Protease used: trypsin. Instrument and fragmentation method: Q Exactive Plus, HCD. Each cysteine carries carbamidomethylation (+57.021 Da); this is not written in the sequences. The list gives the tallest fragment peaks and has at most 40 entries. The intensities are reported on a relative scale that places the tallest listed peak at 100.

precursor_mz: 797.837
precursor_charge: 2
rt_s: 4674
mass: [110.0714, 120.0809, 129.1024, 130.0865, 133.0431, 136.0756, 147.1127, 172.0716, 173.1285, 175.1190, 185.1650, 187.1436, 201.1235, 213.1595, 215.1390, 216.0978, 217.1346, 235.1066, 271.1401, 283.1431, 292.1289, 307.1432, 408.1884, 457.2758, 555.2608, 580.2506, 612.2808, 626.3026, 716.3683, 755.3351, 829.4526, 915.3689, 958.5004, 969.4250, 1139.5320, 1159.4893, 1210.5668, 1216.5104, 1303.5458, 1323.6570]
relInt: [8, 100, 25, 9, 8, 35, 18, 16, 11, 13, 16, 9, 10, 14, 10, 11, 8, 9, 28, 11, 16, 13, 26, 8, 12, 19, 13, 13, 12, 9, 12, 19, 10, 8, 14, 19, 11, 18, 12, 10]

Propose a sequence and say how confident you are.
SGFSGPFCEAFTCK (0.99)

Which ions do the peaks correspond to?
imm. F = 120.08, y1-H2O+ = 129.10, y1-NH3+ = 130.09, imm. C(cam) = 133.04, y1+ = 147.11, int. FS = 235.11, b3+ = 292.13, y2+ = 307.14, y3+ = 408.19, y4+ = 555.26, y9++ = 580.25, y5+ = 626.30, y6+ = 755.34, y7+ = 915.37, y9+ = 1159.49, y10+ = 1216.51, y11+ = 1303.55